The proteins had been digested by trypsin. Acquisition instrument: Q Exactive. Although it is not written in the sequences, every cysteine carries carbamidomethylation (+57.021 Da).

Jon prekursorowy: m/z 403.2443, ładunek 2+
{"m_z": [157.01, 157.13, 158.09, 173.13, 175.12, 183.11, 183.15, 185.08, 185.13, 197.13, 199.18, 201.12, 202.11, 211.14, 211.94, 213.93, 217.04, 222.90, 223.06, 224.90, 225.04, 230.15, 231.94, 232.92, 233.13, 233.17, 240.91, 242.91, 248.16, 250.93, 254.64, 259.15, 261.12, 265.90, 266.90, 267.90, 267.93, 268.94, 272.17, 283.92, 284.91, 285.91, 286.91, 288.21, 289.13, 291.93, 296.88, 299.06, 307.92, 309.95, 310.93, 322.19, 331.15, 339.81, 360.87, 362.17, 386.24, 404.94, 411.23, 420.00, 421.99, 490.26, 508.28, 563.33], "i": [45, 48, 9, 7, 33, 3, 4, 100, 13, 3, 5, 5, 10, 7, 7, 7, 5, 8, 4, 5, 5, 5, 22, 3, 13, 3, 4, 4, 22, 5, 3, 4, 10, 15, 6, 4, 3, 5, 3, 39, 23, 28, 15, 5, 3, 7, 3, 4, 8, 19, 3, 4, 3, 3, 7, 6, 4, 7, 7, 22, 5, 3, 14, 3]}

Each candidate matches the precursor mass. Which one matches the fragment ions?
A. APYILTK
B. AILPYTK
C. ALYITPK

B - AILPYTK. Matched b and y ions by option: 1 for A, 5 for B and 1 for C.

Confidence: probable
Ions assigned: 248.16 y(2); 411.23 y(3); 508.28 y(4); 254.64 y(4)++; 185.13 b(2); 230.15 y(2)-H2O; 490.26 y(4)-H2O; 157.13 a(2)